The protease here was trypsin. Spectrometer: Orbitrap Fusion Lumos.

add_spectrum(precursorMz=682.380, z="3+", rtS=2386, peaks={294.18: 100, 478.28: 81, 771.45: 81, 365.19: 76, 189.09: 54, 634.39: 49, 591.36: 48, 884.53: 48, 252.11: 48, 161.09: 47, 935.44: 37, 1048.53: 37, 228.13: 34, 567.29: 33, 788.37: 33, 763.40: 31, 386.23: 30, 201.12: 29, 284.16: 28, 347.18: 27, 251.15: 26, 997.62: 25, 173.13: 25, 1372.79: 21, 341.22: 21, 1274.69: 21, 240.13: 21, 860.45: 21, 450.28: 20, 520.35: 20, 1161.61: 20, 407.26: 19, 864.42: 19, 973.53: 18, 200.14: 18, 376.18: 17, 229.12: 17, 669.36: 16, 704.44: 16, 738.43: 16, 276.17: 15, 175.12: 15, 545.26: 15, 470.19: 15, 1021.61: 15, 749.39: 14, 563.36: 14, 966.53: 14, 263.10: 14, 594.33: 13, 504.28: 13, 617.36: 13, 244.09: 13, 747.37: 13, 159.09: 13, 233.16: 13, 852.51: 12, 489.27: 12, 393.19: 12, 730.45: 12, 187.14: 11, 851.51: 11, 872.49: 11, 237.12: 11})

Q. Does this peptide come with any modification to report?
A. None.

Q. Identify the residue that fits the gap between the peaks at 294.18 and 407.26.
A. The difference is 113.08, which corresponds to leucine or isoleucine (L/I), residue mass 113.08.

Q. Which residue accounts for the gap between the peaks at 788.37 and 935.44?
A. Spacing 147.07 -> phenylalanine (F), residue mass 147.07.

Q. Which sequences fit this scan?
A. TSLNEKDFLLLHNLIFK
Probability correct: 99%

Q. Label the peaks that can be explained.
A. a2 161.09, internal SL-28 173.13, b2 189.09, internal LN-28 200.14, internal SL 201.12, internal LN 228.13, internal NE 244.09, internal LH 251.15, internal HN 252.11, internal DF 263.10, y2-18 276.17, b3-18 284.16, y2 294.18, internal NLI 341.22, internal LHN 365.19, internal DFL 376.18, y6^2 386.23, y3 407.26, internal LLHN 478.28, internal DFLL 489.27, internal KDFL 504.28, y4 520.35, b5 545.26, y5-17 617.36, y5 634.39, b13^2 763.40, y6 771.45, b7 788.37, y14^2 872.49, y7 884.53, b8 935.44, y8 997.62, b9 1048.53, b10 1161.61, b11 1274.69, y11 1372.79

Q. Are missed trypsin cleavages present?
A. Uncut after K6; total 1.